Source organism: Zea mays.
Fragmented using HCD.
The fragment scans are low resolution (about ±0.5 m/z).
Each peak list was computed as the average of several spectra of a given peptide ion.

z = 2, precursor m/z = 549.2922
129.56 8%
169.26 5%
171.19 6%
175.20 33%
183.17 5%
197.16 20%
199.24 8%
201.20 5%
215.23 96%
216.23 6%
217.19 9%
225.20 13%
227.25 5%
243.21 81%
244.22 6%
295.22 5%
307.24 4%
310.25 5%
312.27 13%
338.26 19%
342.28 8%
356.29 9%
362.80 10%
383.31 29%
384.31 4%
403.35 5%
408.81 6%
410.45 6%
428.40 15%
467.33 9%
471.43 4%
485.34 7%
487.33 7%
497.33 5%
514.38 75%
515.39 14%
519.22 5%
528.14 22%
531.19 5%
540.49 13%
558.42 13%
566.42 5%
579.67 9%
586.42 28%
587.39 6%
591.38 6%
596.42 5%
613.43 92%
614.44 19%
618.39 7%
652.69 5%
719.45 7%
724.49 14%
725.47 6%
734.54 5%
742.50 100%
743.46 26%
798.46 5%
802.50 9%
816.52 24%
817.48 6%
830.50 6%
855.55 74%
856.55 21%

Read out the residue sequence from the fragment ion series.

Charge 2+ and m/z 549.2922 put the neutral mass of the precursor at 1096.570 Da.

With water plus a proton (19.018) as the starting point, the y ladder from the C-terminus reads:
y1 175.20: +156.18 = R
y2 312.27: +137.07 = H
y3 383.31: +71.04 = A
y4 514.38: +131.07 = M
y5 613.43: +99.05 = V
y6 742.50: +129.07 = E
y7 855.55: +113.05 = L/I
MH+ - last y ion: 242.03 = possibly E + L/I, or K/Q + N (order not shown)

With a proton (1.007) as the starting point, the b ladder from the N-terminus reads:
b2 243.21: +242.20 = possibly E + L/I, or K/Q + N (order not shown)
b3 356.29: +113.08 = L/I
b4 485.34: +129.05 = E

Sequence with mass gaps: [242.20]LEVMAHR. Mass does not tell L from I, so L stands for either.

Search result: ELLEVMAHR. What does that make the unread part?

EL weighs 242.127, for the gap of 242.20.
The peptide's calculated mass is 1096.570 Da.

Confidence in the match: confident
Marked peaks:
* 175.20 = y1
* 215.23 = a2
* 225.20 = b2-H2O
* 243.21 = b2
* 295.22 = y2-NH3
* 307.24 = y5(2+)
* 312.27 = y2
* 338.26 = b3-H2O
* 356.29 = b3
* 362.80 = y6-H2O(2+)
* 383.31 = y3
* 384.31 = y3 M+1
* 428.40 = y7(2+)
* 467.33 = b4-H2O
* 485.34 = b4
* 497.33 = y4-NH3
* 514.38 = y4
* 515.39 = y4 M+1
* 540.49 = p-H2O(2+)
* 566.42 = b5-H2O
* 596.42 = y5-NH3
* 613.43 = y5
* 614.44 = y5 M+1
* 724.49 = y6-H2O
* 742.50 = y6
* 743.46 = y6 M+1
* 855.55 = y7
* 856.55 = y7 M+1